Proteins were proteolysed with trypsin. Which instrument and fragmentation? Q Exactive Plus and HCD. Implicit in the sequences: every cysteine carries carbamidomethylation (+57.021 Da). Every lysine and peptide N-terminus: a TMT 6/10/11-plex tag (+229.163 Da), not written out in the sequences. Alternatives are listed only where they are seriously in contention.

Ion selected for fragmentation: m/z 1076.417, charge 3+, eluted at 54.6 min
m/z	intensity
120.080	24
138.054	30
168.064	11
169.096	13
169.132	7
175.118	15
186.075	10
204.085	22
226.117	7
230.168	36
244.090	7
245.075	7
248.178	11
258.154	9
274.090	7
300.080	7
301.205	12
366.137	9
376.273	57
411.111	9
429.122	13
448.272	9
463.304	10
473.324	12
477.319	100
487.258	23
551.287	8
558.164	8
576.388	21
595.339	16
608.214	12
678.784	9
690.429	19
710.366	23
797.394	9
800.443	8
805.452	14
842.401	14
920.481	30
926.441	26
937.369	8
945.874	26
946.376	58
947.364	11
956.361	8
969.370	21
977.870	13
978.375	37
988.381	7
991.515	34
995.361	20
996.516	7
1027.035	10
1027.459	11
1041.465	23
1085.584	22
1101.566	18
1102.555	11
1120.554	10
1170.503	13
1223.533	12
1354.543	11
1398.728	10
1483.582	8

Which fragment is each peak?
376.273 → y1 +K
477.319 → y2 +T
576.388 → y3 +V
690.429 → y4 +N
805.452 → y5 +D
920.481 → y6 +D
991.515 → y7 +A
1120.554 → y8 +E
301.205 → b1 +A
448.272 → b2 +F
595.339 → b3 +F
710.366 → b4 +D
797.394 → b5 +S
926.441 → b6 +E
1041.465 → b7 +D
1170.503 → b8 +E
487.258 → y7-H2O++
1102.555 → y8-H2O
1354.543 → b10-H3PO4
1483.582 → b11-H3PO4
245.075 → internal ED
120.080 → imm(F)
230.168 → tag ion

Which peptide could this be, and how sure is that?
* AFFDSEDES[Phospho]DEDS[Phospho]DEEADDNVTK | 0.99

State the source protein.
HEAT repeat-containing protein 1 isoform X1 (heatr1, A0AC58GUX6), residues 1980 to 2002.

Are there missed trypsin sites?
None present.

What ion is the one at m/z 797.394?
Peak m/z 797.394 -> b5: the first 5 residues (AFFDS), charge 1+.

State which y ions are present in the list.
y1, y2, y3, y4, y5, y6, y7 and y8.